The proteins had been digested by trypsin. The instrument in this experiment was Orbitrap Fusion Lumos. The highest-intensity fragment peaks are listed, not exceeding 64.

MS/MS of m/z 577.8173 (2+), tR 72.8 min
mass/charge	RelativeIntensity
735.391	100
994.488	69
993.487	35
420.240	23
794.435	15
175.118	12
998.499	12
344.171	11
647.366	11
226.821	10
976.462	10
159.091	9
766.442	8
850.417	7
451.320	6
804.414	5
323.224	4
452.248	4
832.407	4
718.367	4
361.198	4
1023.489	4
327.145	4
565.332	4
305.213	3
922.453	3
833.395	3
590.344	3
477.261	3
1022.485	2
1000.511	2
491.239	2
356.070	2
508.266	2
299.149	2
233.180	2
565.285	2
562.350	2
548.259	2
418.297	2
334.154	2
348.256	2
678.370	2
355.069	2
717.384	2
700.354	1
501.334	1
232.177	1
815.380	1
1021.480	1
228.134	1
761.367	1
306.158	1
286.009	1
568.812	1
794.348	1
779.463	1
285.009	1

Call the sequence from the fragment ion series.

Precursor at m/z 577.8173 and 2+, hence neutral mass 1153.620 Da.

y ions, from the C-terminus, starting at water plus a proton (19.018):
y1 175.118: +156.100 = R
y2 361.198: +186.080 = W
y3 508.266: +147.068 = F
y4 565.285: +57.019 = G
y5 678.370: +113.085 = L/I
y6 735.391: +57.021 = G
Mass difference, last y ion to MH+: 419.24 = possibly D, after taking off the terminal +304.21

b ions read from the N-terminal end; the starting point is a proton (1.007):
b1 420.240: +419.233 = possibly D, after taking off the terminal +304.21
b2 477.261: +57.021 = G
b3 590.344: +113.083 = L/I
b4 647.366: +57.022 = G
b5 794.435: +147.069 = F
The gap from the last b ion to the whole peptide (MH+, less water) is 342.18, which corresponds to a gap that fits R + W (order open)

The steps fix (419.233 Da)GLGFWR, where a mass stands for residues that they leave open. L is written for L/I.

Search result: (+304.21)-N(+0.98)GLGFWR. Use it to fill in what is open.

- (+304.21)-N(+0.98): calculated 419.234, observed 419.233
The peptide's calculated mass is 1153.620 Da.

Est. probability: 0.99
Fragment annotation:
ion	m/z
W immonium	159.091
y1	175.118
internal GLG	228.134
intact tag	305.213
internal FW-CO	306.158
internal FW	334.154
y2-NH3	344.171
y2	361.198
b1	420.240
b2	477.261
y3-NH3	491.239
y3	508.266
y4-NH3	548.259
a3	562.350
y4	565.285
p-H2O++	568.812
b3	590.344
b4	647.366
y5	678.370
y6-NH3	718.367
y6	735.391
a5	766.442
b5	794.435